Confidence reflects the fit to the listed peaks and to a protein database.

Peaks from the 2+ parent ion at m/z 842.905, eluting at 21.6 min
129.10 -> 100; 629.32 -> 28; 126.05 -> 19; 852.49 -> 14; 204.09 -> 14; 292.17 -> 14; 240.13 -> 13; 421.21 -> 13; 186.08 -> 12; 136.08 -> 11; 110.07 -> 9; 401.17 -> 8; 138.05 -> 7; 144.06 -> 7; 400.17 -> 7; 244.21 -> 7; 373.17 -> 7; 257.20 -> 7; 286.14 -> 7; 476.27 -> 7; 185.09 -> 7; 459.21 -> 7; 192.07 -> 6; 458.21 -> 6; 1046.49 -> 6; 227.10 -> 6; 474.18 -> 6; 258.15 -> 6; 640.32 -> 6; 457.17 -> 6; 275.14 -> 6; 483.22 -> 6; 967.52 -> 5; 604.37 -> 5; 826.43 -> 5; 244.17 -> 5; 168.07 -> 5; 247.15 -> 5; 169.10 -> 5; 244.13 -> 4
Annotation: 476.27 = y4, 604.37 = y5, 292.17 = b2, 421.21 = b3, 275.14 = b2-NH3, 136.08 = Y immonium
Possible identities: {"YKETWDEEKKETV": "90%"}
Molecular formula: C75H113N17O27
Share of listed intensity explained: 13%
Bonds covered: 4 of 12
From protein: Heat shock protein 83 (LOC103514323, A0A1S3D9T9)
Species: Diaphorina citri
Observed mass: 1683.795 Da
Residues whose order the peaks leave open: Y1-K2, T4-E8, K10-V13

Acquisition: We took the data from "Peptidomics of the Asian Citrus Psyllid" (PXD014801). This one is from Diaphorina citri. No protease digestion was performed before the peptides were measured. Tandem mass spectra were obtained on Orbitrap Fusion Lumos.